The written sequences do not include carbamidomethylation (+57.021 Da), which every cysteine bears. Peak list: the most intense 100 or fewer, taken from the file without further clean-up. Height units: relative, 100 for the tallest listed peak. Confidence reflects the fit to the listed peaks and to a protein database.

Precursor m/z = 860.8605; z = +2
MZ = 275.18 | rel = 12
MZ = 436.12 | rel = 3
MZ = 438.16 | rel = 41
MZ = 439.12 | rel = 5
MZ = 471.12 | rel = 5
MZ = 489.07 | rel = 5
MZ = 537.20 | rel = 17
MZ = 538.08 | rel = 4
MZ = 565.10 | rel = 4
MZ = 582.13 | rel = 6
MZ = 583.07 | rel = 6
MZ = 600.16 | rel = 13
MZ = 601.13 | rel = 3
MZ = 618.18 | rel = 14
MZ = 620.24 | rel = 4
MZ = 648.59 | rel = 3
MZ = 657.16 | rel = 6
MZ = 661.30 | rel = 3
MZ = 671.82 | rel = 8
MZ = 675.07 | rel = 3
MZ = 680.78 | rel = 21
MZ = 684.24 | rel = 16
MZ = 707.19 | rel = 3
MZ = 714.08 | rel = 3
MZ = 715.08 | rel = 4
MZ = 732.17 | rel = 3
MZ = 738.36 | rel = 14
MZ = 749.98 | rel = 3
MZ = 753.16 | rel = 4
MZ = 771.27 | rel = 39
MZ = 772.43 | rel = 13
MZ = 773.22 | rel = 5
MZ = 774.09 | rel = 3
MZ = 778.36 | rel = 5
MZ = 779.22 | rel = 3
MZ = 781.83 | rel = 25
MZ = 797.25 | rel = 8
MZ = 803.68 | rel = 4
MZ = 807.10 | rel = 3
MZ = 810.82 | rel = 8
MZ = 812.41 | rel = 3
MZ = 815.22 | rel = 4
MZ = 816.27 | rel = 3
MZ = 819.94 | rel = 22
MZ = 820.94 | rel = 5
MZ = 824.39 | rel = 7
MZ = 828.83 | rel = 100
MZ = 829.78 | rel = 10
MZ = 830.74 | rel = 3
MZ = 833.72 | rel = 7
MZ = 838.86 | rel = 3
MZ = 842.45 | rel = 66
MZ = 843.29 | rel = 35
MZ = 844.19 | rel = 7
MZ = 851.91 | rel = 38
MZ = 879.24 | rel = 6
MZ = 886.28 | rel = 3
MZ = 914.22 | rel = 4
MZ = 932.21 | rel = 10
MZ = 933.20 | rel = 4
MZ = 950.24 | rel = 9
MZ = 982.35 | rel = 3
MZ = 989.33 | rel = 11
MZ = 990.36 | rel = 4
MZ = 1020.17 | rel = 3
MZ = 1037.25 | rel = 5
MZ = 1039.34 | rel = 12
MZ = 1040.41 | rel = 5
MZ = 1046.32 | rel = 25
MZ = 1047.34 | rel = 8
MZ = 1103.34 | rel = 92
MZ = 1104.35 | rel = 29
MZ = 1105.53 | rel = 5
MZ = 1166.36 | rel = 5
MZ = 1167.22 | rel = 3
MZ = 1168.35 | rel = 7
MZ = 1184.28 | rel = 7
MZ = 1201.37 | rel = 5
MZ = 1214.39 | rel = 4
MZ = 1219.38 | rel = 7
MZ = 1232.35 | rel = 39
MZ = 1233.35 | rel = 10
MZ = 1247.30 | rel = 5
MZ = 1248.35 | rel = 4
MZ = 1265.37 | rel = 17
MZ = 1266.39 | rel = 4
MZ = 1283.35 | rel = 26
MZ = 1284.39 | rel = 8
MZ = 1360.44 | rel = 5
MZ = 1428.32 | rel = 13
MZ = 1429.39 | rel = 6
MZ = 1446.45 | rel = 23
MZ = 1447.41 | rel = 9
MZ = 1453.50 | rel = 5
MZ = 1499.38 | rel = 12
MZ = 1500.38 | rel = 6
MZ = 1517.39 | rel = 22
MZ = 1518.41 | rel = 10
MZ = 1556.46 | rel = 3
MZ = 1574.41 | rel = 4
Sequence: GTSDQEGGM[Oxidation]ASM[Oxidation]VYAGK
Probability correct: 99%
Lower-ranked matches: none
Mods: oxidation on M9 and oxidation on M12 | Calculated monoisotopic mass: 1719.7080 Da | Precursor mass error: -0.9 ppm | Intensity explained: 68% | Bonds covered: 14 of 16 | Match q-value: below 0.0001 | From protein: Uncharacterized protein YgeY (ygeY, P65809) | Taxon: Escherichia coli | Order not shown by the fragments: G1-T2, G16-K17
Explained peaks:
- 275.18: y3
- 438.16: y4
- 537.20: y5
- 684.24: y6
- 771.27: y7
- 842.45: y8
- 989.33: y9
- 1046.32: y10
- 1103.34: y11
- 1232.35: y12
- 1360.44: y13
- 680.78: y13(2+)
- 738.36: y14(2+)
- 781.83: y15(2+)
- 489.07: b5
- 618.18: b6
- 675.07: b7
- 732.17: b8
- 879.24: b9
- 950.24: b10
- 1037.25: b11
- 1184.28: b12
- 1283.35: b13
- 1446.45: b14
- 1517.39: b15
- 824.39: y8-18
- 1214.39: y12-18
- 471.12: b5-18
- 600.16: b6-18
- 657.16: b7-18
- 714.08: b8-18
- 715.08: b8-17
- 932.21: b10-18
- 1020.17: b11-17
- 1166.36: b12-18
- 1265.37: b13-18
- 1556.46: b16-18
- 851.91: parent-18(2+)
- 439.12: y4 13C
- 538.08: y5 13C
- 772.43: y7 13C
- 843.29: y8 13C
- 990.36: y9 13C
- 1047.34: y10 13C
- 1104.35: y11 13C
- 1233.35: y12 13C
- 1284.39: b13 13C
- 1447.41: b14 13C
- 1518.41: b15 13C

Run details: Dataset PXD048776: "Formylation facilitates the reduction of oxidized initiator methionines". Taxonomy: Escherichia coli. Experimental condition: method: C18 nanoLC, Orbitrap Fusion Lumos, positive mode, DDA CID. Enzyme used for proteolysis: trypsin. The experiment used CID for fragmentation. MS2 resolution: low (0.5 m/z tolerance).